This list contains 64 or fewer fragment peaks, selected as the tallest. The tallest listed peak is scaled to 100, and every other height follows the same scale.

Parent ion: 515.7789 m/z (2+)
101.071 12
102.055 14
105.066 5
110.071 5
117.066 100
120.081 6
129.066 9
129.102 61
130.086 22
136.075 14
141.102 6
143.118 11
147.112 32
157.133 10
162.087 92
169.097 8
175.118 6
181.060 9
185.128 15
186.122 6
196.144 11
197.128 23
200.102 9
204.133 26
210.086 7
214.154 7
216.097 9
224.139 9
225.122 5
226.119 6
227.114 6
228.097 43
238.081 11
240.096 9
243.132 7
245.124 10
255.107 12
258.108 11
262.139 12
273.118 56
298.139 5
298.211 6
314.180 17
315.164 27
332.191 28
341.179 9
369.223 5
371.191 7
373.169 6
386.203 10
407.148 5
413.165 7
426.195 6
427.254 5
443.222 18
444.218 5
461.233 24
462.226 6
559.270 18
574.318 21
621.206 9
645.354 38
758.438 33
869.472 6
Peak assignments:
- y1 +K, 147.112
- y2 +G, 204.133
- y3 +Q, 332.191
- y4 +E, 461.233
- y5 +I, 574.318
- y6 +A, 645.354
- y7 +L, 758.438
- b2 +[Carbamidomethyl]-SQ, 273.118
- b3 +L, 386.203
- y1-H2O, 129.102
- y1-NH3, 130.086
- y2-H2O, 186.122
- y3-H2O, 314.180
- y3-NH3, 315.164
- y4-H2O, 443.222
- y8-NH3, 869.472
- b2-H2O, 255.107
- a1, 117.066
- a2, 245.124
- internal LA-CO, 157.133
- internal LA, 185.128
- internal IE-H2O, 225.122
- internal EQ-H2O, 240.096
- internal IE, 243.132
- internal EQ, 258.108
- internal LAI, 298.211
- internal IEQ, 371.191
- internal LAIE, 427.254
- Q immonium, 101.071
- E immonium, 102.055
Candidates:
1. [Carbamidomethyl]-SQLAIEQGK, probability 75%
Measured neutral mass: 1029.543 Da

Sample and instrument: Digest: trypsin. Spectra were acquired by HCD fragmentation; the instrument was Q Exactive HF.